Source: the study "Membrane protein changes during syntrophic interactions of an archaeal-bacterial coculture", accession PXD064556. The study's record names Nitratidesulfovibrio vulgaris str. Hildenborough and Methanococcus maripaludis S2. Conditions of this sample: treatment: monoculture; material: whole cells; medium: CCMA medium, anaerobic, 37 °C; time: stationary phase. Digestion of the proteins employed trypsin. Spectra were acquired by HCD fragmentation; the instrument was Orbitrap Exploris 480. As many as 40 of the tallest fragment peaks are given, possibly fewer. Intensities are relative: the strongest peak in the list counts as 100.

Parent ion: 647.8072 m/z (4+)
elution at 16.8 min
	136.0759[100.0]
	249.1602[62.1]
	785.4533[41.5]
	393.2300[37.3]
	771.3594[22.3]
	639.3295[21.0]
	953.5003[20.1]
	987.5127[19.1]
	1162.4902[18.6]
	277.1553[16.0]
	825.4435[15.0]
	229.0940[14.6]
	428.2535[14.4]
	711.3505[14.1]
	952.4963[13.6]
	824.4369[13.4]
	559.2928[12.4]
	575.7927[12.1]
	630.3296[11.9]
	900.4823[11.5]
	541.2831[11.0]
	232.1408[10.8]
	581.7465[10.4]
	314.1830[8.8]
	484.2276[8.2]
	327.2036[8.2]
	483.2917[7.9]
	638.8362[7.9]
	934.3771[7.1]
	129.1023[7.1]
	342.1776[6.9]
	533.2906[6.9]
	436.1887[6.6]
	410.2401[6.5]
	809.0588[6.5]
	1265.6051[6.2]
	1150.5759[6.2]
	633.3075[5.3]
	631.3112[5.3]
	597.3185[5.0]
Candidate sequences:
- YLSGENSKEDSLDYSDPNEVAKK (90%)
Mods: none | Formula: C110H170N28O44 | Intensity explained: 57% | Backbone bonds with an ion: 7 of 22 | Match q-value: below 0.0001 | Source protein: Chemotaxis protein CheA (cheA, Q6LYR1) | Protein positions: 130-152 | Organism: Methanococcus maripaludis | Neutral mass: 2587.200 Da | Order not shown by the fragments: S3-L12, P17-K23
Fragment ions: 785.4533: y7; 393.2300: y7++; 900.4823: y8; 987.5127: y9; 1150.5759: y10; 575.7927: y10++; 1265.6051: y11; 633.3075: y11++; 771.3594: y21+++; 809.0588: y22+++; 277.1553: b2; 129.1023: y1-H2O; 249.1602: a2; 428.2535: EVAK internal; 136.0759: Imm-Y
Likely co-fragmented peptide: GGNIQLNLHDGR, 2+, precursor 647.34. Ions: 229.0940: b3; 232.1408: y2; 342.1776: b4; 484.2276: y4; 711.3505: y6; 824.4369: y7; 952.4963: y8